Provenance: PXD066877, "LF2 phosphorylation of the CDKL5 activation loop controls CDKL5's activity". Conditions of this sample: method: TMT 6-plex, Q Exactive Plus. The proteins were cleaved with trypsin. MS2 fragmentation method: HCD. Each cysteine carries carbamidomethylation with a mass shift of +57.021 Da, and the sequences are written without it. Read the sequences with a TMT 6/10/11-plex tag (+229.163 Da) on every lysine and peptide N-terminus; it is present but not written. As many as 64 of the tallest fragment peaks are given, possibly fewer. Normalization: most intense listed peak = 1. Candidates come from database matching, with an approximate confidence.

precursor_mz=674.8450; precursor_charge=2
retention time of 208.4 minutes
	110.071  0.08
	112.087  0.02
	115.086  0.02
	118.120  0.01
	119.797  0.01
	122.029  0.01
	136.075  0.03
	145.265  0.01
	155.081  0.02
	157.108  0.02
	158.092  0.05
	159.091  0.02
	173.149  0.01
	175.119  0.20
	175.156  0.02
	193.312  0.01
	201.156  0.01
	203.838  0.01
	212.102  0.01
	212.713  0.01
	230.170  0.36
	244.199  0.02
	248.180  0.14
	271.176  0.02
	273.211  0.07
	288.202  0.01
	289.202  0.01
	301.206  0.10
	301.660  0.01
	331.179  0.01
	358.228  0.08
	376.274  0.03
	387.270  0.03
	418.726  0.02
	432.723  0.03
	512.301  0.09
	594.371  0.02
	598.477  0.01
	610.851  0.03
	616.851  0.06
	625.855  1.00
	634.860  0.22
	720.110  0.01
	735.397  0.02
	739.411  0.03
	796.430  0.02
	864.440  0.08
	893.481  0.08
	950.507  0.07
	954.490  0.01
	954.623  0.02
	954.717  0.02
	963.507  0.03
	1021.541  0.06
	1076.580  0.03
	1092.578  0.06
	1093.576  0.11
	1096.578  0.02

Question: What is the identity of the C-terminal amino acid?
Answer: Arginine (R)

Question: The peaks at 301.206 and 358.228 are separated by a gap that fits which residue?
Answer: It works out to 57.022, which fits glycine (G) (residue mass 57.021).

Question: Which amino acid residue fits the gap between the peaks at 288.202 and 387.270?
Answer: The step is 99.068; valine (V) has residue mass 99.068 and matches it.

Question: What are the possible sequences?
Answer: AGPGPGS[Phospho]EVLR (very high)

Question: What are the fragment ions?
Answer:
175.12,y1
288.20,y2
387.27,y3
301.21,b1
358.23,b2
512.30,b4
157.11,y1-H2O
158.09,y1-NH3
271.18,y2-NH3
739.41,y7-H3PO4
796.43,y8-H3PO4
893.48,y9-H3PO4
950.51,y10-H3PO4
735.40,b7-H3PO4
864.44,b8-H3PO4
963.51,b9-H3PO4
273.21,a1
625.86,parent-H3PO4^2
155.08,int GP
212.10,int GPG
112.09,Imm-R-NH3
230.17,cleaved tag

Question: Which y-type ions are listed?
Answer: y1, y2 and y3.

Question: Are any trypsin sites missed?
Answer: None were missed.

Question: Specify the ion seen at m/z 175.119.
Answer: Assignment for m/z 175.119: y1, i.e. the last residue (R), charge 1+.